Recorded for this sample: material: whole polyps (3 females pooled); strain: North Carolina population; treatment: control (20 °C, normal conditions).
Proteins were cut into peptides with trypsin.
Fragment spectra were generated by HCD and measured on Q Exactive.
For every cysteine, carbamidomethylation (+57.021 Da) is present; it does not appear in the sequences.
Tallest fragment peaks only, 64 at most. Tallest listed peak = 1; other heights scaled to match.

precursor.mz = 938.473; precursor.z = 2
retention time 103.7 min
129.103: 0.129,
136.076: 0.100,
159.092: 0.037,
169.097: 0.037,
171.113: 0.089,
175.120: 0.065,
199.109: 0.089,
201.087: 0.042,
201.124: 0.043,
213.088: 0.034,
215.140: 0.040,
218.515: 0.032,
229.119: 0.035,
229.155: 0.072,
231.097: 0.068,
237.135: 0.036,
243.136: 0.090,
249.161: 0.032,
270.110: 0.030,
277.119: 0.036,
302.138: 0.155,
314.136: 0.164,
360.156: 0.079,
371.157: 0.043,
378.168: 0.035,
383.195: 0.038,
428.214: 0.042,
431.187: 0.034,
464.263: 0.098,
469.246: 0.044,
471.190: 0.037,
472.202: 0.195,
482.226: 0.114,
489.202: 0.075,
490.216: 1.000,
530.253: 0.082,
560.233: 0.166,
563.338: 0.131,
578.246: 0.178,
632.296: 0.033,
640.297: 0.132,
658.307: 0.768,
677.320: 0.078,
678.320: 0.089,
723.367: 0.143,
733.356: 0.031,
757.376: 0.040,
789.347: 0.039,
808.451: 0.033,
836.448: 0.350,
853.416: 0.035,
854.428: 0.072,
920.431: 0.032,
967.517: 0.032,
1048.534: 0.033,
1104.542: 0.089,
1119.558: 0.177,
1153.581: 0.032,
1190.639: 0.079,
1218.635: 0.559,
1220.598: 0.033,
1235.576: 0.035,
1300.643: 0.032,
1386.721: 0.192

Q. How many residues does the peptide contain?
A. It has 18 residues.

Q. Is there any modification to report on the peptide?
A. No, there is none to report.

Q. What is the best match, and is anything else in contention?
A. {"HVNLVCLPDAVPAPTDGT": "99%"}

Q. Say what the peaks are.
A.
int. PA: 169.097
int. AV: 171.113
int. PT: 199.109
int. PD: 213.088
b2: 237.135
int. PTD: 314.136
int. PTDG: 371.157
int. PDAV: 383.195
b4: 464.263
y5-H2O: 472.202
int. PAPTD: 482.226
y5: 490.216
b5: 563.338
y7-H2O: 640.297
y7: 658.307
b6: 723.367
y8: 757.376
a7: 808.451
b7: 836.448
b9: 1048.534
b10: 1119.558
y12: 1153.581
a11: 1190.639
b11: 1218.635
b13: 1386.721